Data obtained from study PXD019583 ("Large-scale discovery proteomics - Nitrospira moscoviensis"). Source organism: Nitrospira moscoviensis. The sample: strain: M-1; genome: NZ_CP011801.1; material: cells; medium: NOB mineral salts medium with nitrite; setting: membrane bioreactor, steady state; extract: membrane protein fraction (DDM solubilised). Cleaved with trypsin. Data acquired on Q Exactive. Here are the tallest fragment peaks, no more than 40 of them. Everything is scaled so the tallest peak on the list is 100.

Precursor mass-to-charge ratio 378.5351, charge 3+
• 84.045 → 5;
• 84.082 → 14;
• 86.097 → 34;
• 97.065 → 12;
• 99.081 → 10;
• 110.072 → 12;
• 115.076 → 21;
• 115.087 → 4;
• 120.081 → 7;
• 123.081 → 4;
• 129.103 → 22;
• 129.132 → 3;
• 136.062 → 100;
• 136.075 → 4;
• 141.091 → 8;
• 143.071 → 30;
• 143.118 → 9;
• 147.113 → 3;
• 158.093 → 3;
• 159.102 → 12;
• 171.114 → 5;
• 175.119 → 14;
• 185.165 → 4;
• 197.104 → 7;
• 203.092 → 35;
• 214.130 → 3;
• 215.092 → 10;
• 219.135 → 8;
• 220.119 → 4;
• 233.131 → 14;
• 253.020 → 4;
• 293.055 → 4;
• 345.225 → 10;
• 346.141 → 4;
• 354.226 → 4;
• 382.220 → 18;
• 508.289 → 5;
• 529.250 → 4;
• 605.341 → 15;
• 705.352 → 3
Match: GRPAM(ox)PYGLR (99%)
Molecular formula: C49H80N16O13S
Calculated mass: 1132.5811 Da
Mass error: +2.0 ppm
Share of listed intensity explained: 24%
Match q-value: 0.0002
Source protein: Putative Peptidase M20 (NITMOv2_4593, A0A0K2GJ51)
Protein positions: 186-195
Species: Nitrospira moscoviensis
Observed mass: 1132.583 Da
Ions assigned: 175.119 y1; 345.225 y3; 508.289 y4; 605.341 y5; 214.130 b2; 382.220 b4; 158.093 y1-17; 197.104 b2-17; 354.226 a4; 86.097 imm(L/I); 136.075 imm(Y)